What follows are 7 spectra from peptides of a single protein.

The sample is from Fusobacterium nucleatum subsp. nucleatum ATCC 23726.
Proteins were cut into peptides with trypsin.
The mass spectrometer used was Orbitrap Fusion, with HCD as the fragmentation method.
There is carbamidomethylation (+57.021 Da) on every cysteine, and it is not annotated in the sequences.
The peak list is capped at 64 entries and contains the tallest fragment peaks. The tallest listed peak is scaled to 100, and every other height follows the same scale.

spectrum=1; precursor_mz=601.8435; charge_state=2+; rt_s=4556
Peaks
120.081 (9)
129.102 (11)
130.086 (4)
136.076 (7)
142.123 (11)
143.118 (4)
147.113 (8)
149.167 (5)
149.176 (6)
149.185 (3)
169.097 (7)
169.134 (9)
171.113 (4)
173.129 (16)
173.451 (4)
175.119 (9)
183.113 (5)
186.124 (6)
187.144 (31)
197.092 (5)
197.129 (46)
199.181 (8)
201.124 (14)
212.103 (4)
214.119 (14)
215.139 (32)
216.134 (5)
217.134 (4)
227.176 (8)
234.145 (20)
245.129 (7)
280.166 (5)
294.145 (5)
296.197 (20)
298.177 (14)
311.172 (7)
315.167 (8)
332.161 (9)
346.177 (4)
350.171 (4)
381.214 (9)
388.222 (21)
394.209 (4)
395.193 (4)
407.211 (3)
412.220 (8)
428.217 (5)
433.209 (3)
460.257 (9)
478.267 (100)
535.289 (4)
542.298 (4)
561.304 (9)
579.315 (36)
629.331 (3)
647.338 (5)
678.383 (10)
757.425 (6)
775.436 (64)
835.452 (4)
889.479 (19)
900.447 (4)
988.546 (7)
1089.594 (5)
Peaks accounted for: 120.081 -> imm. F; 129.102 -> y1-H2O+; 130.086 -> y1-NH3+; 147.113 -> y1+; 173.129 -> TV-CO internal; 183.113 -> TV-H2O internal; 186.124 -> VN-CO internal; 187.144 -> a2+; 197.129 -> b2-H2O+; 201.124 -> TV internal; 212.103 -> NP internal; 214.119 -> VN internal; 215.139 -> b2+; 216.134 -> y2-H2O+; 217.134 -> PF-CO internal; 234.145 -> y2+; 245.129 -> PF internal; 280.166 -> PVT-H2O internal; 296.197 -> b3-H2O+; 298.177 -> PVT internal; 311.172 -> VNP internal; 315.167 -> TVN internal; 332.161 -> PFS internal; 346.177 -> TPF internal; 381.214 -> y3+; 388.222 -> y7++; 412.220 -> TVNP internal; 433.209 -> TPFS internal; 460.257 -> y4-H2O+; 478.267 -> y4+; 542.298 -> PVTPF internal; 561.304 -> y5-H2O+; 579.315 -> y5+; 629.331 -> PVTPFS internal; 678.383 -> y6+; 757.425 -> y7-H2O+; 775.436 -> y7+; 889.479 -> y8+; 988.546 -> y9+; 1089.594 -> y10+
Call: ITVNPVTPFSK, almost certain, 99%

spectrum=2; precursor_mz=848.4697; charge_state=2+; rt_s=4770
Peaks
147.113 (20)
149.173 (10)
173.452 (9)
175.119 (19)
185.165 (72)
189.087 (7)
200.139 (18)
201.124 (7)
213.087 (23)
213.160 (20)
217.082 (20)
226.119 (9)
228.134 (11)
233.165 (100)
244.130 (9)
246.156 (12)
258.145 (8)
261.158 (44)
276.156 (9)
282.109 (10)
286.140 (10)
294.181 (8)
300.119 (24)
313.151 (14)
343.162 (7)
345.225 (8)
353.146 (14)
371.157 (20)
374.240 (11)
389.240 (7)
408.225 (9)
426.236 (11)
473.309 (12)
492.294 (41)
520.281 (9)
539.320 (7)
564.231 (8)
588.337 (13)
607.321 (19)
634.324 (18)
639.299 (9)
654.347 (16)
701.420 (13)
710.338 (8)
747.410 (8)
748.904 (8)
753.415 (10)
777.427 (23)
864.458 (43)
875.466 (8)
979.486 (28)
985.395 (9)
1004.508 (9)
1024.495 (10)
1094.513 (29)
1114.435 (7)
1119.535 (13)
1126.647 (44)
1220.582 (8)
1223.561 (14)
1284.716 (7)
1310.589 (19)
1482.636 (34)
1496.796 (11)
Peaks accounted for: 147.113 -> y1+; 200.139 -> b2+; 244.130 -> y2-NH3+; 261.158 -> y2+; 374.240 -> y3+; 473.309 -> y4+; 588.337 -> y5+; 701.420 -> y6+; 748.904 -> y14++; 1126.647 -> y10+; 1284.716 -> y12+; 1496.796 -> y14+
Call: AKPDSAPNTIIDVINK, almost certain, 99%

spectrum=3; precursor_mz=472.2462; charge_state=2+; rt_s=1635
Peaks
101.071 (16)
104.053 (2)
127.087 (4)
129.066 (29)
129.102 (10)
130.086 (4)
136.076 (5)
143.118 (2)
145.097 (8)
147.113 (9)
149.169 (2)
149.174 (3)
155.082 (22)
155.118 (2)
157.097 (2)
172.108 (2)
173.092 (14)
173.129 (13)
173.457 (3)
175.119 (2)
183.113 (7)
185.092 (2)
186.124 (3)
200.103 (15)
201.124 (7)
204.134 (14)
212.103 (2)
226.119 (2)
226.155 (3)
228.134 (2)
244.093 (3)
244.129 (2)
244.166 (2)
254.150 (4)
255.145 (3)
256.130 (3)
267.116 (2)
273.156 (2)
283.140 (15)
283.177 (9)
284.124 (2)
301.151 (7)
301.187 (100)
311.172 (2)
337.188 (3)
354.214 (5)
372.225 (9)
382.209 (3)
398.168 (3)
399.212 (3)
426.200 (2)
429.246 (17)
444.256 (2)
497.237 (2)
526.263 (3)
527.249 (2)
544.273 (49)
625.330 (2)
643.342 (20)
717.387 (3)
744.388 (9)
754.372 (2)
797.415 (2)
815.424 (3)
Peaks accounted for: 101.071 -> a2+; 127.087 -> PG-CO internal; 129.066 -> b2+; 129.102 -> y1-H2O+; 130.086 -> y1-NH3+; 145.097 -> AT-CO internal; 147.113 -> y1+; 155.082 -> PG internal; 172.108 -> a3+; 173.092 -> AT internal; 173.129 -> TV-CO internal; 183.113 -> TV-H2O internal; 186.124 -> y2-H2O+; 200.103 -> b3+; 201.124 -> TV internal; 204.134 -> y2+; 226.119 -> GAP internal; 244.093 -> N[+0.9840]GA internal; 244.129 -> AAT internal; 273.156 -> a4+; 283.140 -> b4-H2O+; 283.177 -> y3-H2O+; 301.151 -> b4+; 301.187 -> y3+; 354.214 -> y4-H2O+; 372.225 -> y4+; 382.209 -> b5-H2O+; 399.212 -> y9-H2O++; 429.246 -> y5+; 497.237 -> b6-H2O+; 527.249 -> y6-NH3+; 544.273 -> y6+; 643.342 -> y7+; 744.388 -> y8+; 797.415 -> y9-H2O+; 815.424 -> y9+
Call: GAATVN[+0.9840]GAPGK, almost certain, 99%

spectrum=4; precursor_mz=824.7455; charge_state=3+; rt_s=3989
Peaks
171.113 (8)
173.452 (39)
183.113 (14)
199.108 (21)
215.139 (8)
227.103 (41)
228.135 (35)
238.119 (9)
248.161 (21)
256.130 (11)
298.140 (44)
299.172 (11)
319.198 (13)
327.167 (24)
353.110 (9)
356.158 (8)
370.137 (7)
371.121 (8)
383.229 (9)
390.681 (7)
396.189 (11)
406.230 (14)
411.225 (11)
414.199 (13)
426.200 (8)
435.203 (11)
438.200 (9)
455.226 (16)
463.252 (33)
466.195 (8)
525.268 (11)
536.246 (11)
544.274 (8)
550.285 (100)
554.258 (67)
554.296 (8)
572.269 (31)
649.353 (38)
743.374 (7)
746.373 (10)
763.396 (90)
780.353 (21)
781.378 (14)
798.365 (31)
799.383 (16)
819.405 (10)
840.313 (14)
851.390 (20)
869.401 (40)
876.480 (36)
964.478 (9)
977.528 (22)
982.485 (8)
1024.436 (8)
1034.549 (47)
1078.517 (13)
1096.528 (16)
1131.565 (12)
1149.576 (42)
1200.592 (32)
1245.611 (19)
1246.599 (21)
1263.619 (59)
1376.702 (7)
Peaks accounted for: 171.113 -> AV internal; 199.108 -> PT internal; 215.139 -> TI internal; 227.103 -> PE internal; 228.135 -> b3+; 238.119 -> PTG-H2O internal; 248.161 -> y2+; 256.130 -> PTG internal; 298.140 -> PEA internal; 299.172 -> AIN internal; 319.198 -> y3+; 327.167 -> PTGA internal; 406.230 -> y4+; 411.225 -> PEAI internal; 414.199 -> AINN[+0.9840] internal; 463.252 -> y5+; 525.268 -> PEAIN internal; 550.285 -> y6+; 554.296 -> b7+; 649.353 -> y7+; 746.373 -> y8-NH3+; 763.396 -> y8+; 781.378 -> b10-H2O+; 876.480 -> y9+; 977.528 -> y10+; 1034.549 -> y11+; 1078.517 -> b13-H2O+; 1096.528 -> b13+; 1131.565 -> y12-H2O+; 1149.576 -> y12+; 1245.611 -> y13-H2O+; 1246.599 -> y13-NH3+; 1263.619 -> y13+; 1376.702 -> y14+
Call: GAVPTGASGTPEAINN[+0.9840]GTINVSGSATK, almost certain, 98%

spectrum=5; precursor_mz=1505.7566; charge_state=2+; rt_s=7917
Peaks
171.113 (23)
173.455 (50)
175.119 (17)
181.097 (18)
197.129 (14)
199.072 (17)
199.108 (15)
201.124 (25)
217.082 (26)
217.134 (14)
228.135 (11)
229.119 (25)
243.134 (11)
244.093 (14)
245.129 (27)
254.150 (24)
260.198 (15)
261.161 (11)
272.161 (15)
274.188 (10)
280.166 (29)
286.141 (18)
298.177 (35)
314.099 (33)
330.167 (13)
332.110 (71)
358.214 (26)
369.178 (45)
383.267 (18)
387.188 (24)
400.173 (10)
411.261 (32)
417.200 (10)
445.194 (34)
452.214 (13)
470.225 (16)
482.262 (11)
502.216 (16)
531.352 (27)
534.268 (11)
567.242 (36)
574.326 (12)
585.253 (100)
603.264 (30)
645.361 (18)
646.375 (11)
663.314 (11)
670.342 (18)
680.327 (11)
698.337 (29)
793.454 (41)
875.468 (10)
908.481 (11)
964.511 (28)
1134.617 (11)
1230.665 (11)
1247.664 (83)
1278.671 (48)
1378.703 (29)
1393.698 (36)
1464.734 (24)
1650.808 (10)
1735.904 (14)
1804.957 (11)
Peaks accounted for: 199.072 -> b2-H2O+; 217.082 -> b2+; 228.135 -> GIG internal; 244.093 -> AN[+0.9840]G internal; 254.150 -> LGT-H2O internal; 260.198 -> y2+; 272.161 -> LGT internal; 280.166 -> PTV-H2O internal; 286.141 -> DLG internal; 298.177 -> PTV internal; 314.099 -> b3-H2O+; 330.167 -> TDL internal; 332.110 -> b3+; 387.188 -> TDLG internal; 411.261 -> IPTV internal; 417.200 -> a4+; 445.194 -> b4+; 502.216 -> b5+; 531.352 -> y5+; 534.268 -> IYAW internal; 574.326 -> PTVIY internal; 585.253 -> b6-H2O+; 603.264 -> b6+; 645.361 -> PTVIYA internal; 646.375 -> y6+; 698.337 -> b7-H2O+; 793.454 -> y7+; 964.511 -> y9+; 1134.617 -> y11+; 1278.671 -> y13+; 1393.698 -> y14+; 1464.734 -> y15+; 1650.808 -> y16+
Call: DTDLGTIPTVIYAWAN[+0.9840]GSGIGNFDSALLK, almost certain, 99%

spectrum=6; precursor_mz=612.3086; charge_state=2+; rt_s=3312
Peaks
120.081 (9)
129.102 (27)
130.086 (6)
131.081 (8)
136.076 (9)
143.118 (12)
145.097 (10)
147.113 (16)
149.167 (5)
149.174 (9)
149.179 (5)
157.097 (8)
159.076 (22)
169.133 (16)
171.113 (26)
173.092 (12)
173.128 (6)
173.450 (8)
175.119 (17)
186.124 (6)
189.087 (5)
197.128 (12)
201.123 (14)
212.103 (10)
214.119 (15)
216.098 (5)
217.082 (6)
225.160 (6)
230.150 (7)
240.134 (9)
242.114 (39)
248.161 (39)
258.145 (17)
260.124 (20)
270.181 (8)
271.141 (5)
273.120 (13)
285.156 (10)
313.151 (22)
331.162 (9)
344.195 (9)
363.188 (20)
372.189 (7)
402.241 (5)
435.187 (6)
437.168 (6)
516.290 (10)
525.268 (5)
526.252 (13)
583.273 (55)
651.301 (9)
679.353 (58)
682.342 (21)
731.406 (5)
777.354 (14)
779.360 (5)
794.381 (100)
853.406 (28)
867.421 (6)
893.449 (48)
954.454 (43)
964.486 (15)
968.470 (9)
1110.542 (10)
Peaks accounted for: 131.081 -> a2+; 136.076 -> imm. Y; 159.076 -> b2+; 175.119 -> y1+; 242.114 -> b3-H2O+; 260.124 -> b3+; 313.151 -> b4-H2O+; 331.162 -> b4+; 516.290 -> y4+; 679.353 -> y5+; 777.354 -> y6-NH3+; 794.381 -> y6+; 893.449 -> y7+; 964.486 -> y8+
Call: TGTAVN[+0.9840]YNNLR, almost certain, 99%

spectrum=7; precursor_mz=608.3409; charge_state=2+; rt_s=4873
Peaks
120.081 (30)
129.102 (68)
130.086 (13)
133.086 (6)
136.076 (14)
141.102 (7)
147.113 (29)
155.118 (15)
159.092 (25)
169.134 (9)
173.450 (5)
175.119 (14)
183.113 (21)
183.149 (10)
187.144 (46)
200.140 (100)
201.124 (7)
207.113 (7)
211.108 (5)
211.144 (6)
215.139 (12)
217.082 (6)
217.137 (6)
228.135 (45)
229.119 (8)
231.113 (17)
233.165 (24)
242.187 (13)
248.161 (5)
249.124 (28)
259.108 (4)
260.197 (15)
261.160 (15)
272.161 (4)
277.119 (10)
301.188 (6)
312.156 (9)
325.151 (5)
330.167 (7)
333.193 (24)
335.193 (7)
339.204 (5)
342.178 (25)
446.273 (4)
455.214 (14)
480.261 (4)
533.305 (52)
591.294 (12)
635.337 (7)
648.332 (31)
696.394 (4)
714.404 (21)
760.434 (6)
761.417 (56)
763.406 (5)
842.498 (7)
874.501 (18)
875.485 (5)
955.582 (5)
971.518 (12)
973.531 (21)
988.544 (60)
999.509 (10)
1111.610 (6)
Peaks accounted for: 175.119 -> y1+; 200.140 -> a2+; 211.108 -> b2-NH3+; 228.135 -> b2+; 272.161 -> GTI internal; 325.151 -> b3-NH3+; 342.178 -> b3+; 446.273 -> y4+; 533.305 -> y5+; 648.332 -> y6+; 761.417 -> y7+; 874.501 -> y8+; 971.518 -> y9-NH3+; 988.544 -> y9+
Call: NINILN[+0.9840]SGTIR, almost certain, 99%

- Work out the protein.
  Autotransporter beta-domain protein (HMPREF0397_1283, D5RDJ8).